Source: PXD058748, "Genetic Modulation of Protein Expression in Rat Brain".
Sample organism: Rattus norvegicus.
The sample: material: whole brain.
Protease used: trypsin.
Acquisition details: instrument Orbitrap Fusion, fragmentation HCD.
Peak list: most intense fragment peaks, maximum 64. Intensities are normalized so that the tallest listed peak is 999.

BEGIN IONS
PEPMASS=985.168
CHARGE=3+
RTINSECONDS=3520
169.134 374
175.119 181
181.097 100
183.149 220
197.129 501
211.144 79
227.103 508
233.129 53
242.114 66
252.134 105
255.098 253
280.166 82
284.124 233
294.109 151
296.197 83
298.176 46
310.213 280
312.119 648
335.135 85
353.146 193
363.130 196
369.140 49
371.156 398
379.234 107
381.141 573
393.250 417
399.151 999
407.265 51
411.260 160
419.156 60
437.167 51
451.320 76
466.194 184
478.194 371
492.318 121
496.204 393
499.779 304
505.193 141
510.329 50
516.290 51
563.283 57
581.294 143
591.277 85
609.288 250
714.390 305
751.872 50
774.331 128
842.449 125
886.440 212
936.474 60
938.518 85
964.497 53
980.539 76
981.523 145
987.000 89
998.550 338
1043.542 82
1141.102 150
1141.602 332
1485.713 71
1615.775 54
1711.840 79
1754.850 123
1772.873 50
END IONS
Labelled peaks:
y1+	175.119
y6+	516.290
y8+	714.390
y10+	998.550
y10++	499.779
y14++	751.872
y17++	886.440
y22++	1141.102
y10-H2O+	980.539
y10-NH3+	981.523
y14-NH3+	1485.713
y17-NH3+	1754.850
b2-CH4SO+	255.098
b3-CH4SO+	312.119
b4-CH4SO+	399.151
b5-CH4SO+	496.204
b6-CH4SO+	609.288
y22++ iso1	1141.602
Likeliest peptide: [Acetyl]-M[Oxidation]EGSPIPVLTVPTAPYEDQRPTGGGGLR (confidence 90%)
Formula: C128H205N35O43S; Calculated monoisotopic mass: 2952.4651 Da; Share of listed intensity explained: 40%; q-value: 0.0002; From protein: Phosphoglucomutase-like protein 5 (Pgm5, D3ZVR9); Taxon: Rattus norvegicus; Stretches of unproven order: M1-I6, P7-V11, P12-A14, P15-D18, Q19-R20, P21-T22, G23-L27